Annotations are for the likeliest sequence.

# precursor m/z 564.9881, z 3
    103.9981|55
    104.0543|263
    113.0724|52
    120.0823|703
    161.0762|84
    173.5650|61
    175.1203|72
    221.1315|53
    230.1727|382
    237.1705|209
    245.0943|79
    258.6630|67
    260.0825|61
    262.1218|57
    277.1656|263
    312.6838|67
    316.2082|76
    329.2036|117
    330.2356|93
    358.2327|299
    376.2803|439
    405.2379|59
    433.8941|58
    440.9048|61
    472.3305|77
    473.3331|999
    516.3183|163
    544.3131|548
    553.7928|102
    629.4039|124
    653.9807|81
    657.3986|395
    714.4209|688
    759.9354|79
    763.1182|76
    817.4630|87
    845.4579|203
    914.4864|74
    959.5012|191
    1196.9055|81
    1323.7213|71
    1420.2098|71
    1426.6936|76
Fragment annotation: 473.3331 y2 | 120.0823 immonium F | 714.4209 b5 | 544.3131 b3 | 376.2803 y1 | 657.3986 b4 | 230.1727 tag ion | 358.2327 b2 | 104.0543 immonium M | 237.1705 y2^2 | 845.4579 b6 | 959.5012 b7 | 516.3183 a3 | 629.4039 a4 | 330.2356 a2 | 817.4630 a6 | 262.1218 int NF
Ranked matches:
1. (tmt)-GAWLGMNFNPK(tmt) (0.99)
Modified residues: a TMT 6/10/11-plex tag on the N-terminus and a TMT 6/10/11-plex tag on K11
Share of listed intensity explained: 74%
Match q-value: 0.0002
Protein match: C-type mannose receptor 2 (Mrc2, Q64449)
Residues: 1325-1335
Order not shown by the fragments: G1-A2, F8-N9

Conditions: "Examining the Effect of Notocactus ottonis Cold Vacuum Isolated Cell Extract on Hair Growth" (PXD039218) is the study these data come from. Conditions of this sample: organism: Mus musculus; material: skin; treatment: vehicle (propylene glycol, ethanol, water); time: 1 week; fraction: 4. Digestion of the proteins employed trypsin. Instrument = Q Exactive; fragmentation = HCD.